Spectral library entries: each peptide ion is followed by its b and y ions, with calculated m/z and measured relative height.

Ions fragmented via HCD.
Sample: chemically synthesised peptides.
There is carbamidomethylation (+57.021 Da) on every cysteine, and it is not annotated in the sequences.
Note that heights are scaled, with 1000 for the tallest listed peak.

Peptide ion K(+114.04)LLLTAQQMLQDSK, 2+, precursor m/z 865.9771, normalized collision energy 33
147.113 / 90 y1
234.145 / 310 y2
349.172 / 250 y3
356.229 / 330 b2
469.313 / 810 b3
477.230 / 320 y4
582.397 / 320 b4
590.314 / 440 y5
683.445 / 100 b5
688.366 / 50 y12++
721.355 / 370 y6
754.482 / 110 b6
849.413 / 180 y7
882.541 / 50 b7
977.472 / 240 y8
1048.509 / 560 y9
1141.640 / 70 b9
1149.557 / 1000 y10
1262.641 / 760 y11
1375.725 / 890 y12
1488.809 / 70 y13

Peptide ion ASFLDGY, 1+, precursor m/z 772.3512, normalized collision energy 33
159.076 / 154 b2
182.081 / 269 y1
239.103 / 423 y2
306.145 / 1000 b3
354.130 / 231 y3
419.229 / 192 b4
467.214 / 192 y4
534.256 / 115 b5
614.282 / 38 y5

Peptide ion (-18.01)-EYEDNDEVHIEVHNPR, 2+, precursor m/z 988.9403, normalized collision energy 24
272.172 / 510 y2
386.215 / 350 y3
523.274 / 440 y4
615.323 / 250 y10++
622.342 / 280 y5
672.836 / 200 y11++
729.858 / 890 y12++
748.242 / 200 b6
751.385 / 820 y6
787.371 / 180 y13++
851.893 / 150 y14++
864.469 / 480 y7
877.285 / 250 b7
1001.528 / 1000 y8
1100.596 / 310 y9
1113.412 / 470 b9
1226.496 / 410 b10
1355.539 / 310 b11
1454.607 / 350 b12
1705.709 / 310 b14

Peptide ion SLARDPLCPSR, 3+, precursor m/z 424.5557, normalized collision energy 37
175.119 / 580 y1
180.106 / 60 y3++
201.123 / 150 b2
260.121 / 30 y4++
262.151 / 160 y2
272.148 / 80 b5++
320.674 / 30 b6++
359.204 / 1000 y3
365.189 / 20 y6++
428.262 / 140 b4
500.753 / 30 y8++
519.234 / 670 y4
536.272 / 480 y9++
543.289 / 490 b5
592.814 / 40 y10++
632.318 / 70 y5
640.341 / 260 b6
729.371 / 350 y6
753.425 / 190 b7
844.398 / 50 y7

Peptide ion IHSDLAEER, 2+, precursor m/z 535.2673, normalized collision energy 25
251.150 / 560 b2
304.162 / 80 y2
338.182 / 80 b3
478.725 / 760 y8++
617.325 / 80 y5
732.352 / 80 y6
766.373 / 40 b7
819.384 / 1000 y7

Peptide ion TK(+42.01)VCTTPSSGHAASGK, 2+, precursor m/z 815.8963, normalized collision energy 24
272.160 / 720 b2
291.166 / 120 y3
362.203 / 60 y4
371.229 / 520 b3
433.241 / 130 y5
531.260 / 140 b4
627.321 / 40 y7
630.786 / 40 y13++
632.307 / 40 b5
680.320 / 200 y14++
714.353 / 40 y8
733.355 / 130 b6
765.372 / 90 y15++
801.385 / 50 y9
898.438 / 1000 y10
999.485 / 230 y11
1100.533 / 290 y12
1198.552 / 30 b11
1260.564 / 680 y13
1269.589 / 50 b12
1340.626 / 110 b13
1359.632 / 410 y14

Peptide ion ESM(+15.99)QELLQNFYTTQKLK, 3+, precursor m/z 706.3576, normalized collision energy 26
147.113 / 90 y1
217.082 / 50 b2
260.197 / 70 y2
359.727 / 60 y6++
364.117 / 60 b3
388.292 / 30 y3
441.258 / 80 y7++
492.176 / 20 b4
514.792 / 80 y8++
516.350 / 20 y4
571.814 / 230 y9++
617.398 / 90 y5
621.218 / 50 b5
635.843 / 490 y10++
692.385 / 770 y11++
718.446 / 230 y6
734.303 / 80 b6
748.927 / 1000 y12++
813.448 / 810 y13++
847.387 / 50 b7
877.478 / 690 y14++
881.509 / 320 y7
950.995 / 130 y15++
975.445 / 20 b8
994.512 / 40 y16++
1028.578 / 70 y8
1142.620 / 120 y9
1270.679 / 50 y10

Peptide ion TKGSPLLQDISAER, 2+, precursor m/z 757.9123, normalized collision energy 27
175.119 / 110 y1
230.150 / 370 b2
287.171 / 60 b3
304.162 / 20 y2
374.203 / 330 b4
375.199 / 80 y3
462.231 / 110 y4
471.256 / 20 b5
571.314 / 230 y10++
575.315 / 260 y5
584.340 / 60 b6
614.830 / 50 y11++
643.341 / 20 y12++
690.342 / 160 y6
697.424 / 90 b7
707.388 / 220 y13++
818.400 / 330 y7
825.483 / 50 b8
931.484 / 230 y8
940.510 / 120 b9
1044.568 / 90 y9
1053.594 / 40 b10
1141.621 / 1000 y10
1211.663 / 20 b12
1228.653 / 130 y11
1285.675 / 910 y12
1340.706 / 50 b13

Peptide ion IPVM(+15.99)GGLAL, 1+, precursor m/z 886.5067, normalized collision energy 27
211.144 / 270 b2
310.213 / 110 b3
430.266 / 290 y5
457.248 / 490 b4
514.269 / 150 b5
571.291 / 820 b6
577.301 / 270 y6
676.370 / 90 y7
684.375 / 730 b7
755.412 / 1000 b8
773.423 / 700 y8

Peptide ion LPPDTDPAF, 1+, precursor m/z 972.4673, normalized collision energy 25
211.144 / 240 b2
308.197 / 10 b3
334.176 / 150 y3
423.224 / 70 b4
449.203 / 50 y4
524.271 / 90 b5
550.251 / 20 y5
639.298 / 1000 b6
736.351 / 40 b7
762.330 / 300 y7
807.388 / 210 b8
859.383 / 830 y8

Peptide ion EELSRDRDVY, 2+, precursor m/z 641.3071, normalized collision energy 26
182.081 / 90 y1
259.092 / 60 b2
281.150 / 20 y2
443.723 / 70 b7++
501.236 / 1000 b8++
512.265 / 310 y8++
550.770 / 180 b9++
552.278 / 170 y4
576.786 / 250 y9++
615.310 / 20 b5
667.305 / 50 y5
730.337 / 190 b6

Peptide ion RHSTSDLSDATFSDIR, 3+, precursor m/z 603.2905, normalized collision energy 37
175.119 / 230 y1
191.103 / 20 b3++
241.627 / 20 b4++
285.143 / 30 b5++
288.203 / 960 y2
294.167 / 80 b2
342.657 / 610 b6++
381.199 / 40 b3
399.199 / 100 b7++
403.230 / 50 y3
442.715 / 60 b8++
482.247 / 50 b4
490.262 / 200 y4
500.228 / 160 b9++
569.279 / 50 b5
637.330 / 320 y5
684.306 / 1000 b6
738.378 / 320 y6
797.390 / 120 b7
809.415 / 200 y7
884.422 / 40 b8
924.442 / 170 y8
999.449 / 190 b9
1011.474 / 110 y9
1070.486 / 40 b10

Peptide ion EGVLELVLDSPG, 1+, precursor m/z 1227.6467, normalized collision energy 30
173.092 / 130 y2
187.071 / 50 b2
260.124 / 70 y3
286.140 / 330 b3
399.224 / 400 b4
488.235 / 90 y5
528.266 / 710 b5
641.350 / 1000 b6
740.419 / 410 b7
853.503 / 90 b8

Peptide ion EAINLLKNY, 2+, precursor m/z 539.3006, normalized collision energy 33
182.081 / 640 y1
201.087 / 920 b2
296.124 / 400 y2
314.171 / 150 b3
424.219 / 1000 y3
428.214 / 260 b4
537.303 / 660 y4
541.298 / 190 b5
650.387 / 340 y5
654.382 / 50 b6
764.430 / 650 y6
877.514 / 160 y7
896.520 / 130 b8